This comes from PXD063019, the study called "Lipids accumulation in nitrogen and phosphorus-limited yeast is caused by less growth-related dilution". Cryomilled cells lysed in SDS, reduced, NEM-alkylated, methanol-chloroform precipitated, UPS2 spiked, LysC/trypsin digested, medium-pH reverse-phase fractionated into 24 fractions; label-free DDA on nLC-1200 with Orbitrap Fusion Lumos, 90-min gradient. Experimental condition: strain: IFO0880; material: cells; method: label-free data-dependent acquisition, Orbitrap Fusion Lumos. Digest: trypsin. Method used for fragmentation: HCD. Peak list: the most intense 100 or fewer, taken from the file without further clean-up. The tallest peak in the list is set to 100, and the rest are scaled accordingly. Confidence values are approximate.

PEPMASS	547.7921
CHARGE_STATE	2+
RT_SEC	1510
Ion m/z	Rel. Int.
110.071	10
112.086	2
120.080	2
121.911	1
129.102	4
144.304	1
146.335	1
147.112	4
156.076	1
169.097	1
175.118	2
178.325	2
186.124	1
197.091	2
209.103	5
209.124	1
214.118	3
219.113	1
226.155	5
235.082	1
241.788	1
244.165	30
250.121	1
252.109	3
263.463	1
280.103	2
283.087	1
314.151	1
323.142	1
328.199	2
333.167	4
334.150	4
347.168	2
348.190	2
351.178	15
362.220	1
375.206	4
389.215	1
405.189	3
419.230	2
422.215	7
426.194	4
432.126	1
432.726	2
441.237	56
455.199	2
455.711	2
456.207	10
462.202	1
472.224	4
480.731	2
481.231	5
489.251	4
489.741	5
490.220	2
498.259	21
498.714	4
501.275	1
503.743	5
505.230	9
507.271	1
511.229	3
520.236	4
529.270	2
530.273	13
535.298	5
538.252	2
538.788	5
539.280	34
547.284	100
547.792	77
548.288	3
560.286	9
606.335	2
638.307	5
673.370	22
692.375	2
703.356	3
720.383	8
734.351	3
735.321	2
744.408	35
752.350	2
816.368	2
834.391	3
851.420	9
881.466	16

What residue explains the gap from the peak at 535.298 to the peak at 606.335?
That is a gap of 71.037, so it matches alanine (A) (residue mass 71.037).

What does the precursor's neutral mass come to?
Neutral mass = 2 × (m/z − 1.00728) = 1093.570 Da.

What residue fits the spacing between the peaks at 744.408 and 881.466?
The peaks are 137.058 apart, matching histidine (H) with residue mass 137.059.

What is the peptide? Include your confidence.
VNHALANMPK [high, 99%]

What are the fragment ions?
147.112 (y1), 244.165 (y2), 375.206 (y3), 489.251 (y4), 560.286 (y5), 673.370 (y6), 744.408 (y7), 881.466 (y8), 441.237 (y8 2+), 498.259 (y9 2+), 214.118 (b2), 351.178 (b3), 422.215 (b4), 535.298 (b5), 606.335 (b6), 720.383 (b7), 851.420 (b8), 129.102 (y1-H2O), 226.155 (y2-H2O), 472.224 (y4-NH3), 432.726 (y8-NH3 2+), 489.741 (y9-NH3 2+), 197.091 (b2-NH3), 333.167 (b3-H2O), 334.150 (b3-NH3), 405.189 (b4-NH3), 703.356 (b7-NH3), 834.391 (b8-NH3), 186.124 (a2), 538.788 (p-H2O 2+), 539.280 (p-NH3 2+), 547.792 (p 2+), 209.103 (int. HA), 252.109 (int. NH), 110.071 (immonium H)

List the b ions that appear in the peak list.
b2, b3, b4, b5, b6, b7 and b8.